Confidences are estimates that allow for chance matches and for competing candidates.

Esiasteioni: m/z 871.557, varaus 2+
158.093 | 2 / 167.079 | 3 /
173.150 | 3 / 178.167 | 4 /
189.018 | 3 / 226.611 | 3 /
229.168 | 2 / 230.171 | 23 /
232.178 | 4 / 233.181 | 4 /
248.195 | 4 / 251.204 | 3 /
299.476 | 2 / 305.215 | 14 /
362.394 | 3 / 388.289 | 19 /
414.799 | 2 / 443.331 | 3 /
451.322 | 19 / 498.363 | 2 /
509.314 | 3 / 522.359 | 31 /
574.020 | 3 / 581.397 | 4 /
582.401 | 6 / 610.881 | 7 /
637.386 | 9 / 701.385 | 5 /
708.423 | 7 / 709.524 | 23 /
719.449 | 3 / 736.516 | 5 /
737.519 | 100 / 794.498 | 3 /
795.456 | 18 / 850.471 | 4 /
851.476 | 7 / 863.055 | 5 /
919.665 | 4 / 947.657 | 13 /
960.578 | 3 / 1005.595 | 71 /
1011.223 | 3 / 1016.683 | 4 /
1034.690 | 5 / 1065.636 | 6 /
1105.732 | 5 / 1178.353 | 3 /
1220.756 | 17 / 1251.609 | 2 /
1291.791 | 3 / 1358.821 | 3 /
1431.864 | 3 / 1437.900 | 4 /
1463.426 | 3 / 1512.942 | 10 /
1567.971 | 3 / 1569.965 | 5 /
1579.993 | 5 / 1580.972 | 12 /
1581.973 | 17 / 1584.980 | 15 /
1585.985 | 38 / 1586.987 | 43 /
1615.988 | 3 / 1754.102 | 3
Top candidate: (+304.21)-K(+304.21)PISADAK(+304.21)
Estimated confidence: very strong
Intensity explained: 52%
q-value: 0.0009
Protein match: Four and a half LIM domains protein 1 (Fhl1, P97447)
Residues: 45-52
Organism: Mus musculus
Observed mass: 1741.099 Da
Order not fixed by the main ion series: P2-I3
Annotation: cleaved tag at 305.215 | y1 at 451.322 | y2 at 522.359 | b6 2+ at 610.881 | y3 at 637.386 | y4 at 708.423 | a1 at 709.524 | b1 at 737.519 | y5 at 795.456 | a3 at 919.665 | b3 at 947.657 | y7 at 1005.595 | b4-H2O at 1016.683 | b4 at 1034.690 | b5 at 1105.732 | b6 at 1220.756 | b7 at 1291.791

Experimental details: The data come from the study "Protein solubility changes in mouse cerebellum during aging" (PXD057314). The sample was taken from Mus musculus. Protease used: trypsin. Instrument: Orbitrap Exploris 480; fragmentation: HCD.